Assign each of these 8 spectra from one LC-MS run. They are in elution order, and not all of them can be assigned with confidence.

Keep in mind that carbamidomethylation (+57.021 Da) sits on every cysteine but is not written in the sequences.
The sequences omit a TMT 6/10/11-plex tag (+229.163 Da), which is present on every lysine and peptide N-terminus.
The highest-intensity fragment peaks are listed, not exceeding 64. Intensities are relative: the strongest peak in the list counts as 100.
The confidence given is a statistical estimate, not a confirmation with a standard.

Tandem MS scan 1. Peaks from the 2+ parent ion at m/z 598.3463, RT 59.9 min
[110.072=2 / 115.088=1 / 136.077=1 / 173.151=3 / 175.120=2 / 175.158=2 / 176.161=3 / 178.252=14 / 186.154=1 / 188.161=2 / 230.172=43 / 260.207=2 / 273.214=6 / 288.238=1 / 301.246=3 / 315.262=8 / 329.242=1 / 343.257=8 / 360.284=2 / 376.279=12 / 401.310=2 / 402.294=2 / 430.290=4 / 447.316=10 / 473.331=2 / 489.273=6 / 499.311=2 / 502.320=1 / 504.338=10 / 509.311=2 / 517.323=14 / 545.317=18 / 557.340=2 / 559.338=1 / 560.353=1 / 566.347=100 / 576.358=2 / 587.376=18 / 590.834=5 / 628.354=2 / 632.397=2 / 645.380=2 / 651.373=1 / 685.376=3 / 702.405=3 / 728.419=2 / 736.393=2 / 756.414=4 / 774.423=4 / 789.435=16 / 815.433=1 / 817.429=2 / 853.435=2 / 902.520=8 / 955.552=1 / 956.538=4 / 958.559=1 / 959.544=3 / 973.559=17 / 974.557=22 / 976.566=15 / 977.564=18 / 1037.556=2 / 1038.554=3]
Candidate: LSDM(+15.99)GAK
Confidence: very strong
Not ruled out: n/a
PTMs: oxidation on M4
Mass error: +8.1 ppm
Explained intensity: 61%
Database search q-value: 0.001
Peak identities: 376.279 y1, 447.316 y2, 504.338 y3, 651.373 y4, 853.435 y6, 343.257 b1, 430.290 b2, 545.317 b3, 587.376 y4-64, 702.405 y5-64, 789.435 y6-64, 628.354 b4-64, 685.376 b5-64, 756.414 b6-64, 315.262 a1, 402.294 a2, 517.323 a3, 566.347 parent-64^2+, 230.172 cleaved tag

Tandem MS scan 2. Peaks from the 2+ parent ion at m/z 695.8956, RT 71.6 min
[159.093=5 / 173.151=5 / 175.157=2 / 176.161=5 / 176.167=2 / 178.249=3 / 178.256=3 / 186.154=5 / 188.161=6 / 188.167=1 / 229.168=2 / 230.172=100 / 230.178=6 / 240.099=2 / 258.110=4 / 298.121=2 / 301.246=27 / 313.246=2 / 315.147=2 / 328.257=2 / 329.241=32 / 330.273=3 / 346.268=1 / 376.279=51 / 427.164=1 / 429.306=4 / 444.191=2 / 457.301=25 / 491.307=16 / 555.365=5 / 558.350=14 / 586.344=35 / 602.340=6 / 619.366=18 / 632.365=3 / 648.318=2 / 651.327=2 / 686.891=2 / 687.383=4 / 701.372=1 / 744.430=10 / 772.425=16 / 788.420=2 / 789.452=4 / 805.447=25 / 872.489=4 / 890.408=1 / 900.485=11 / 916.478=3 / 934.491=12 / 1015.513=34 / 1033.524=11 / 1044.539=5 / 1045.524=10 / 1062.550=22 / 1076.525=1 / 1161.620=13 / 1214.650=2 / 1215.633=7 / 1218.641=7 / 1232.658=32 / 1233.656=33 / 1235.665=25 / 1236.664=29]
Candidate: VQEWQDK
Confidence: very strong
Not ruled out: n/a
PTMs: only the fixed ones
Mass error: +7.8 ppm
Explained intensity: 69%
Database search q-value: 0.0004
Peak identities: 376.279 y1, 491.307 y2, 619.366 y3, 805.447 y4, 934.491 y5, 1062.550 y6, 329.241 b1, 457.301 b2, 586.344 b3, 772.425 b4, 900.485 b5, 1015.513 b6, 602.340 y3-17, 788.420 y4-17, 916.478 y5-18, 1044.539 y6-18, 1045.524 y6-17, 301.246 a1, 429.306 a2, 558.350 a3, 744.430 a4, 872.489 a5, 686.891 parent-18^2+, 687.383 parent-17^2+, 240.099 int QE-18, 258.110 int QE, 315.147 int WQ, 444.191 int QEW, 159.093 imm W, 230.172 cleaved tag

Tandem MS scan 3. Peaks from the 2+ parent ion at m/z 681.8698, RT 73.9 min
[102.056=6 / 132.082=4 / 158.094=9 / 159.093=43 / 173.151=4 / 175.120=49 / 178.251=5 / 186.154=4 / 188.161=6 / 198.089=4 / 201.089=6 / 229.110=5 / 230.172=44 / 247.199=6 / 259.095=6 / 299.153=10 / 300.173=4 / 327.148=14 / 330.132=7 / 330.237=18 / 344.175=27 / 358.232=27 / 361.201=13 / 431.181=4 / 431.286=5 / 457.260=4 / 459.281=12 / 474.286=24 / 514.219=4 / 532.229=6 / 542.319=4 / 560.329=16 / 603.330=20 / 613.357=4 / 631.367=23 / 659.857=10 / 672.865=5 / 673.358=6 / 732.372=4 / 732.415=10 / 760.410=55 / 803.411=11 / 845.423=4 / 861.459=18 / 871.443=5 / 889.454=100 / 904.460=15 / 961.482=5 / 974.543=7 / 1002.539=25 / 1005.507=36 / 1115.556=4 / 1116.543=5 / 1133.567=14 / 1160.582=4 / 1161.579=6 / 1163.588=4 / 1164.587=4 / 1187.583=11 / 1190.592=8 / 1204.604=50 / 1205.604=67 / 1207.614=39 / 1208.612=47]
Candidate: QTTAEEIWR
Confidence: very strong
Not ruled out: n/a
PTMs: only the fixed ones
Mass error: +7.9 ppm
Explained intensity: 65%
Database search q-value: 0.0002
Peak identities: 175.120 y1, 361.201 y2, 474.286 y3, 603.330 y4, 732.372 y5, 803.411 y6, 904.460 y7, 1005.507 y8, 358.232 b1, 459.281 b2, 560.329 b3, 631.367 b4, 760.410 b5, 889.454 b6, 1002.539 b7, 158.094 y1-17, 344.175 y2-17, 457.260 y3-17, 542.319 b3-18, 613.357 b4-18, 871.443 b6-18, 330.237 a1, 431.286 a2, 732.415 a5, 861.459 a6, 974.543 a7, 672.865 parent-18^2+, 673.358 parent-17^2+, 201.089 int AE, 259.095 int EE, 300.173 int IW, 330.132 int AEE, 431.181 int TAEE, 102.056 imm E, 159.093 imm W, 230.172 cleaved tag

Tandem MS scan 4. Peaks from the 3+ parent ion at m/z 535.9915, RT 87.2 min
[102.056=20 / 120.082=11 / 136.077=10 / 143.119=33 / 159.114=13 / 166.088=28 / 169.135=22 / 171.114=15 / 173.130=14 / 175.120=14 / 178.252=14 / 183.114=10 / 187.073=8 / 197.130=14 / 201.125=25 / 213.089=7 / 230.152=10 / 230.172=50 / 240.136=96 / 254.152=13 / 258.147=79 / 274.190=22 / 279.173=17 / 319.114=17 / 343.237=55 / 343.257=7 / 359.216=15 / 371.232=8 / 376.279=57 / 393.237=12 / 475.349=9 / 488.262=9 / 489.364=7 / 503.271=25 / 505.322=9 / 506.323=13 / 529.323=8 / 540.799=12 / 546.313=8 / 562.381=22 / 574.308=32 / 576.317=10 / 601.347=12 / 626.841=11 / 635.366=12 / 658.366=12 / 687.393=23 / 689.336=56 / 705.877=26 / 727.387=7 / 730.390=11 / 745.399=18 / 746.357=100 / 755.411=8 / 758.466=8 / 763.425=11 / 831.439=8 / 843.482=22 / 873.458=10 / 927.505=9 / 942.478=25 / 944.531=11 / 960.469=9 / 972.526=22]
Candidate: EIGESLSVSVK
Confidence: strong
Not ruled out: n/a
PTMs: only the fixed ones
Mass error: +8.5 ppm
Explained intensity: 17%
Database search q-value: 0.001
Peak identities: 376.279 y1, 475.349 y2, 562.381 y3, 359.216 b1, 529.323 b3, 658.366 b4, 745.399 b5, 727.387 b5-18, 927.505 b7-18, 102.056 imm E, 230.172 cleaved tag

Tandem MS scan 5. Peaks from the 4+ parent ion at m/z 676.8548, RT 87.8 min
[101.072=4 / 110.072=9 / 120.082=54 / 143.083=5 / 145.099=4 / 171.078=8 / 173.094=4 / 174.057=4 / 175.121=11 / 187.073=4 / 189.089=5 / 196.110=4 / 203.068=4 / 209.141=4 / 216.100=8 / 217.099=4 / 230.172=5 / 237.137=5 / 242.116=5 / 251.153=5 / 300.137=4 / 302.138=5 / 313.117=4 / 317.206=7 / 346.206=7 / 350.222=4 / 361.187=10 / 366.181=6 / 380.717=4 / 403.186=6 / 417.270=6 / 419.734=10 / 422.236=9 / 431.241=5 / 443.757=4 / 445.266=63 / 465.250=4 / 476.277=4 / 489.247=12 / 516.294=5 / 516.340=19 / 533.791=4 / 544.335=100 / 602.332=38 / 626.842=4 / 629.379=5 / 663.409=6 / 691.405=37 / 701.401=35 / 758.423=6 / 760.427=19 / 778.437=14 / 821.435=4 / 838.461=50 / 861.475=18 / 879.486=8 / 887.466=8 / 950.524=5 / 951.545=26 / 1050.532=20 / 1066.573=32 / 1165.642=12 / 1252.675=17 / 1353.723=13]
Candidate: SQVFSTAADSQTSVDIHVLQGER
Confidence: very strong
Not ruled out: n/a
PTMs: only the fixed ones
Mass error: +8.6 ppm
Explained intensity: 88%
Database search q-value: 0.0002
Peak identities: 175.121 y1, 361.187 y3, 489.247 y4, 602.332 y5, 701.401 y6, 838.461 y7, 419.734 y7^2+, 951.545 y8, 476.277 y8^2+, 1066.573 y9, 533.791 y9^2+, 1165.642 y10, 1252.675 y11, 626.842 y11^2+, 1353.723 y12, 317.206 b1, 445.266 b2, 544.335 b3, 691.405 b4, 778.437 b5, 879.486 b6, 950.524 b7, 821.435 y7-17, 760.427 b5-18, 861.475 b6-18, 417.270 a2, 516.340 a3, 663.409 a4, 143.083 int AA, 145.099 int TA-28, 171.078 int ST-18, 173.094 int TA, 187.073 int AD, 189.089 int ST, 203.068 int DS, 209.141 int HV-28, 216.100 int SQ, 237.137 int HV, 251.153 int IH, 302.138 int SVD, 350.222 int IHV, 366.181 int DIH, 403.186 int TSVD, 465.250 int VDIH, 101.072 imm Q, 110.072 imm H, 120.082 imm F, 230.172 cleaved tag

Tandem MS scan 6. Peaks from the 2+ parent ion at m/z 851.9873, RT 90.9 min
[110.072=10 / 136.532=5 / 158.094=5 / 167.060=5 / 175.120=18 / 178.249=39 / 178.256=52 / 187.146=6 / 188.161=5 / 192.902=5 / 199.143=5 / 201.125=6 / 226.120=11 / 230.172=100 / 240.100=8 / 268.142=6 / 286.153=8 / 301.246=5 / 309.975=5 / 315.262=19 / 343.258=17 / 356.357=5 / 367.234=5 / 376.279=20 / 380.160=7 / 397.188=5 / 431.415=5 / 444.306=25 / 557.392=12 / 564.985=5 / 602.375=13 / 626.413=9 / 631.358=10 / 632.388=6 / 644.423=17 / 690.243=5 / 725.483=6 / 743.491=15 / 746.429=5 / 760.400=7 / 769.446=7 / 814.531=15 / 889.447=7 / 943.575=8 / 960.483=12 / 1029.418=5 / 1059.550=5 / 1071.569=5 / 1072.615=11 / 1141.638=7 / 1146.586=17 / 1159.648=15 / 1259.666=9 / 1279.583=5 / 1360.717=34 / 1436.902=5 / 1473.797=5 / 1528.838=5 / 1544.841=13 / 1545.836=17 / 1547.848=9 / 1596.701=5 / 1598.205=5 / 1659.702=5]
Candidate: ITLSVAEESIQQR
Confidence: very strong
Not ruled out: n/a
PTMs: only the fixed ones
Mass error: +8.0 ppm
Explained intensity: 55%
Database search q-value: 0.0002
Peak identities: 175.120 y1, 631.358 y5, 760.400 y6, 889.447 y7, 960.483 y8, 1059.550 y9, 1146.586 y10, 1259.666 y11, 1360.717 y12, 343.258 b1, 444.306 b2, 557.392 b3, 644.423 b4, 743.491 b5, 814.531 b6, 943.575 b7, 1072.615 b8, 1159.648 b9, 158.094 y1-17, 286.153 y2-17, 626.413 b4-18, 725.483 b5-18, 1141.638 b9-18, 315.262 a1, 201.125 int LS, 230.172 cleaved tag

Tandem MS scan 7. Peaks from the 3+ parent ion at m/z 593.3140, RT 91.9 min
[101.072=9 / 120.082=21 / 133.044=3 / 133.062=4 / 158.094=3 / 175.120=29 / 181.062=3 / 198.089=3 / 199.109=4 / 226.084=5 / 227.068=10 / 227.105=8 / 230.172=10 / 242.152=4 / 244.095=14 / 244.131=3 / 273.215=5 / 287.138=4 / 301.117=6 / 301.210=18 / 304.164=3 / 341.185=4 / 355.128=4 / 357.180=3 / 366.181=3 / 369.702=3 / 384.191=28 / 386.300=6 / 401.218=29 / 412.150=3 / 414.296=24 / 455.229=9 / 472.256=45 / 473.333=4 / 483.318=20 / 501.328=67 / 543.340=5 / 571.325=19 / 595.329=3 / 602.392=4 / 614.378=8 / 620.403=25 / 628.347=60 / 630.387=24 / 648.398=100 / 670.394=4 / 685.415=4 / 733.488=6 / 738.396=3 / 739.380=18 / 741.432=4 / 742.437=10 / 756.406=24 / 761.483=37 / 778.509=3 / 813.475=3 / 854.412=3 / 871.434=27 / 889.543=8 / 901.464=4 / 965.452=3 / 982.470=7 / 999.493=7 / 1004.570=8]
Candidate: IAEAAGACAVM(+15.99)ALER
Confidence: strong
Not ruled out: n/a
PTMs: oxidation on M11
Mass error: +7.7 ppm
Explained intensity: 17%
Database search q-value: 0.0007
Peak identities: 175.120 y1, 304.164 y2, 414.296 b2, 543.340 b3, 614.378 b4, 685.415 b5, 742.437 b6, 813.475 b7, 158.094 y1-17, 287.138 y2-17, 571.325 y5-64, 670.394 y6-64, 741.432 y7-64, 901.464 y8-64, 386.300 a2, 133.044 imm C(cam), 230.172 cleaved tag

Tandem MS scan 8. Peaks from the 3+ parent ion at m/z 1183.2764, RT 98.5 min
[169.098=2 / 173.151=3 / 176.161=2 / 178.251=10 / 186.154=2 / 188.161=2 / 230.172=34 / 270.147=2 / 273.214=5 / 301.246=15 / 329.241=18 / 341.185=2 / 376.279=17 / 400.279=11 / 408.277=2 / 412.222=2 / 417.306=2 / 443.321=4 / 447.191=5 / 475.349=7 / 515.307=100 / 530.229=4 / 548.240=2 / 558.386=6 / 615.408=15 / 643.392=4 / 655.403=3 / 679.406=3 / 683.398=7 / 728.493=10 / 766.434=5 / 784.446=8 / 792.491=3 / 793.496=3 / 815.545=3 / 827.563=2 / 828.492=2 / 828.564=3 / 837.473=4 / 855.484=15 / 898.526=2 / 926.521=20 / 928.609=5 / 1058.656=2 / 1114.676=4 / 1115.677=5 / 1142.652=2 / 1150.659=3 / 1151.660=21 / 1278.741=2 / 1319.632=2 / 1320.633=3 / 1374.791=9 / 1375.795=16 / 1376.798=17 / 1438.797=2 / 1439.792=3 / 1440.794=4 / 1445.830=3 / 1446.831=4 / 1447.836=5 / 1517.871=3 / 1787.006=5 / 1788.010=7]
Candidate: LKDWGVQM(+15.99)SLGSVTSTPGVATSAEM(+15.99)FSDR
Confidence: weak
Not ruled out: n/a
Peak identities: 530.229 y9^2+, 815.545 b3, 408.277 b3^2+, 1058.656 b5, 643.392 b7^2+, 1319.632 y13-64, 230.172 cleaved tag, 1320.633 y13-64 isotope

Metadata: The sample analysed here came from Desulfitobacterium hafniense DCB-2. Conditions of this sample: strain: DCB-2; material: cells; extract: OFF-Gel peptide fraction; fraction: 02. The enzyme used for digestion was trypsin. Recorded with HCD fragmentation (instrument: Orbitrap Fusion Lumos).